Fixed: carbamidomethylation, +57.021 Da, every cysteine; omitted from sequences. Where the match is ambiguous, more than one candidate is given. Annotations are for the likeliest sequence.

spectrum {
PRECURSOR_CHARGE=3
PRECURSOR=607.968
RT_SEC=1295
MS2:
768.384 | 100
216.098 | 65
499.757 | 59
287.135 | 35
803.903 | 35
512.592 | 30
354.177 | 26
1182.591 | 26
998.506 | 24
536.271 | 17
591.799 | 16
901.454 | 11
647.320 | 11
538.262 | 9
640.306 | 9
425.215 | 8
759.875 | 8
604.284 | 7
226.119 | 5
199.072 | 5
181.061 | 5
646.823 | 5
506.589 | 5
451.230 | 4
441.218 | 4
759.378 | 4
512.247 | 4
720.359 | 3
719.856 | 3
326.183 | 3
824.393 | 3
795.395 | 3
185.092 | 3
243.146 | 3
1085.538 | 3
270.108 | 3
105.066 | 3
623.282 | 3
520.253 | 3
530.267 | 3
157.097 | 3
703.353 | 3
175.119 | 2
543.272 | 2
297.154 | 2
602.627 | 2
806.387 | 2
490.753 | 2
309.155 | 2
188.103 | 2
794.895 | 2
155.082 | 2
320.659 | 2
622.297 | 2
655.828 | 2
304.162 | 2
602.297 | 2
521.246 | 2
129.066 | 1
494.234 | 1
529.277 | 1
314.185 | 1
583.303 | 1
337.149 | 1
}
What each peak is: 175.12 = y1, 304.16 = y2, 604.28 = y4, 703.35 = y5, 901.45 = y7, 451.23 = y7^2, 998.51 = y8, 499.76 = y8^2, 1085.54 = y9, 543.27 = y9^2, 1182.59 = y10, 591.80 = y10^2, 655.83 = y11^2, 719.86 = y13^2, 768.38 = y14^2, 512.59 = y14^3, 803.90 = y15^2, 536.27 = y15^3, 216.10 = b2, 287.14 = b3, 512.25 = b6, 640.31 = b7, 824.39 = b9, 759.88 = b15^2, 490.75 = y8-18^2, 646.82 = y11-18^2, 647.32 = y11-17^2, 759.38 = y14-18^2, 794.90 = y15-18^2, 795.40 = y15-17^2, 199.07 = b2-17, 270.11 = b3-17, 494.23 = b6-18, 622.30 = b7-18, 623.28 = b7-17, 806.39 = b9-18, 188.10 = a2, 602.30 = precursor-17^3, 129.07 = int GA, 155.08 = int PG, 157.10 = int PS-28, 185.09 = int PS, 226.12 = int QP, 297.15 = int QAP, 354.18 = int QAPG, 538.26 = int PGAQPS, 602.63 = precursor-17^3 13C, 720.36 = y13^2 13C
Potential peptides:
1) SQAPGAQPSPPTVYHER - firm, 99%
Elemental formula: C79H120N24O26
Intensity explained: 92%
Precursor neutral mass: 1820.882 Da
Stretches of unproven order: S1-Q2, G5-A6, P11-T12, Y14-H15

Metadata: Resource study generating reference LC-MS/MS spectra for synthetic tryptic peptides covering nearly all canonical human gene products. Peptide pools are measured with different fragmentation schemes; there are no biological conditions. Method used for fragmentation: HCD. Origin: chemical peptide synthesis.